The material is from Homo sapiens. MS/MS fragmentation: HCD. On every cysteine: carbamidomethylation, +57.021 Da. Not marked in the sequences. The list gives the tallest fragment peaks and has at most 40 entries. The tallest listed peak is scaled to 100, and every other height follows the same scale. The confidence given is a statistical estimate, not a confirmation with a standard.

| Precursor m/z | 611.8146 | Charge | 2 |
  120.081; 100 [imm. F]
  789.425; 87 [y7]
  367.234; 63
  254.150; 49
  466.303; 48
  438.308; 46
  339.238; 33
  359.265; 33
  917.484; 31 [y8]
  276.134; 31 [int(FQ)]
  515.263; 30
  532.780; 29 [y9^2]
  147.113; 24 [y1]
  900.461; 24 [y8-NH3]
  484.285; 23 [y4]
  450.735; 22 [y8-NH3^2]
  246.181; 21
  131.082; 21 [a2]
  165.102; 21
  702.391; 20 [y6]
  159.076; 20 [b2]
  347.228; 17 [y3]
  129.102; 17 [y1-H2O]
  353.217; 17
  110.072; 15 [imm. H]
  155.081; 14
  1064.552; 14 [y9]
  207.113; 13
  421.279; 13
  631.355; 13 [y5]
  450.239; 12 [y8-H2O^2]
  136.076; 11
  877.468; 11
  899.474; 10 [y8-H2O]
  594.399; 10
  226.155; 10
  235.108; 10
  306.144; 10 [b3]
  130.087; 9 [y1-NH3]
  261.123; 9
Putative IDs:
1. SAFQSAFHSIK	0.99
PTMs: none
Formula: C56H83N15O16
Precursor mass error: +0.3 ppm
Cleavages seen: 8 of 10
Source protein: Cell division cycle-associated protein 2 (CDCA2, Q69YH5)
Position in protein: 146-156
Taxon: Homo sapiens